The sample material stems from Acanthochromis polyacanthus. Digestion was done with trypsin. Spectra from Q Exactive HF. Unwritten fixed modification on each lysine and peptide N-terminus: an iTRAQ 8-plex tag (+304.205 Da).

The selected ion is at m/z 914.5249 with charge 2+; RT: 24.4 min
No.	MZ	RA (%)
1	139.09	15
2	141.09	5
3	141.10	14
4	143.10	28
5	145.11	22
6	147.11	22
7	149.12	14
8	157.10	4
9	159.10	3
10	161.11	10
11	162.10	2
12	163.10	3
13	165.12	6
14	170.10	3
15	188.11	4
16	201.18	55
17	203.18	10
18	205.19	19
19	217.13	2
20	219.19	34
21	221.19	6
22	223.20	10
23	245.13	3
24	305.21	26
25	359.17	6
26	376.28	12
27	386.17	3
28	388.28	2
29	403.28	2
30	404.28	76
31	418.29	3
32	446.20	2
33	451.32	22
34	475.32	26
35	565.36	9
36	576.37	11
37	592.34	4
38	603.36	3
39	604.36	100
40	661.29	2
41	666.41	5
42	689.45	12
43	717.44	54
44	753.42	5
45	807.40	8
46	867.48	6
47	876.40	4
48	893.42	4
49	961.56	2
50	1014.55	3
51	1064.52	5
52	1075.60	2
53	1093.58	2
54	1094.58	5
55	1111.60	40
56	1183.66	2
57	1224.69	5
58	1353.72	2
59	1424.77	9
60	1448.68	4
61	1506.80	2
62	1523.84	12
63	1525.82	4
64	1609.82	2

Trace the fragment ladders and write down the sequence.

Precursor (2+) at m/z 914.5249: neutral mass 1827.035 Da.

y series, read from the C-terminus, starting from water plus a proton (19.018):
y1 451.32: +432.30 = K(+304.21)
y2 565.36: +114.04 = N
y3 666.41: +101.05 = T
y5 867.48: +201.07 = a gap consistent with N + S
y6 1014.55: +147.07 = F
y7 1111.60: +97.05 = P
y8 1224.69: +113.09 = L/I
y9 1353.72: +129.03 = E
y10 1424.77: +71.05 = A
Taking the last y ion from MH+ leaves 403.27 = V with the terminal +304.21

b ions: N-terminus first, starting mass one proton (1.007):
b1 404.28: +403.27 = V with the terminal +304.21
b2 475.32: +71.04 = A
b3 604.36: +129.04 = E
b4 717.44: +113.08 = L/I
b6 961.56: +244.12 = a gap consistent with F + P, or L/I + M
b7 1075.60: +114.04 = N

From b 1075.60, y 666.41 and the neutral mass: 87.04 = S

With a calculated mass of 1827.035 Da, VAEIPFNSTNK is the matched peptide. The mass differences alone cannot distinguish L from I.

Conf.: 99%
Explained peaks:
- b3, 604.36
- b1, 404.28
- b4, 717.44
- y7, 1111.60
- intact tag, 305.21
- b2, 475.32
- y1, 451.32
- a1, 376.28
- a4, 689.45
- a3, 576.37
- y10, 1424.77
- y2, 565.36
- y5, 867.48
- int PFN, 359.17
- y7-17, 1094.58
- y3, 666.41
- y8, 1224.69
- y6, 1014.55
- int PF, 245.13
- y9, 1353.72
- int PFNSTN, 661.29
- int PFNS, 446.20
- y7-18, 1093.58
- b7, 1075.60
- b6, 961.56
- int PF-28, 217.13